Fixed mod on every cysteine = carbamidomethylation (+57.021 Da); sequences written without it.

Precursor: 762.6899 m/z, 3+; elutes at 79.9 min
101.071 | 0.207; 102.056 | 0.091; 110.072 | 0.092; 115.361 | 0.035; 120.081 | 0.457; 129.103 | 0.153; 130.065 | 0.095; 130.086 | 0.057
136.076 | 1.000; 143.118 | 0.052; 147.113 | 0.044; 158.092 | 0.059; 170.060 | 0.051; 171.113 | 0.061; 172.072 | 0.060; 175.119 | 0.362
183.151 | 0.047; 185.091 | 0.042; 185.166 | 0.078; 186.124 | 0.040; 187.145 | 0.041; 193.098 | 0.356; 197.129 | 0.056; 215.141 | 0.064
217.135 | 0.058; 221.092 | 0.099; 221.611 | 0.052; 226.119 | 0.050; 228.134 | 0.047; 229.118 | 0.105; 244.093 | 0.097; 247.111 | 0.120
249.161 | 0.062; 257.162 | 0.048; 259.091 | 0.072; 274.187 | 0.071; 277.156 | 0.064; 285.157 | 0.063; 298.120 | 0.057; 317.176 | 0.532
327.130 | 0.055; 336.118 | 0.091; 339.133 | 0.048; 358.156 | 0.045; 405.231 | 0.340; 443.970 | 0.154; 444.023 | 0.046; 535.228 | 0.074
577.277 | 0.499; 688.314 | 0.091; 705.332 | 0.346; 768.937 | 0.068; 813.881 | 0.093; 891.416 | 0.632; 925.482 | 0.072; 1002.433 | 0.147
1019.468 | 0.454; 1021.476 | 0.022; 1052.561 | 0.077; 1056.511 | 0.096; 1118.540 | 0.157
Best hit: GYDQAVEEYLVQWQGDMVR - 0.99
Modified residues: none; Formula: C101H148N26O33S; Theoretical neutral mass: 2285.0423 Da; Precursor error: +2.4 ppm; Bonds covered: 10 of 18; Neutral mass: 2285.048 Da; Stretches of unproven order: G1-Y2, Q4-L10, G15-D16
Peak annotations: 101.071 immonium Q; 102.056 immonium E; 136.076 immonium Y; 143.118 int AV-CO; 158.092 y(1)-NH3; 171.113 int AV; 175.119 y(1); 193.098 a(2); 221.092 b(2); 228.134 int VQ; 229.118 int VE; 244.093 int DQ; 249.161 int YL-CO; 257.162 y(2)-NH3; 259.091 int EE; 274.187 y(2); 277.156 int YL; 336.118 b(3); 405.231 y(3); 577.277 y(5); 688.314 y(6)-NH3; 705.332 y(6); 891.416 y(7); 1002.433 y(8)-NH3; 1019.468 y(8); 1118.540 y(9)

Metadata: Recorded for this sample: material: cell pellet. Proteolytic enzyme: trypsin. Analysis was carried out on Q Exactive.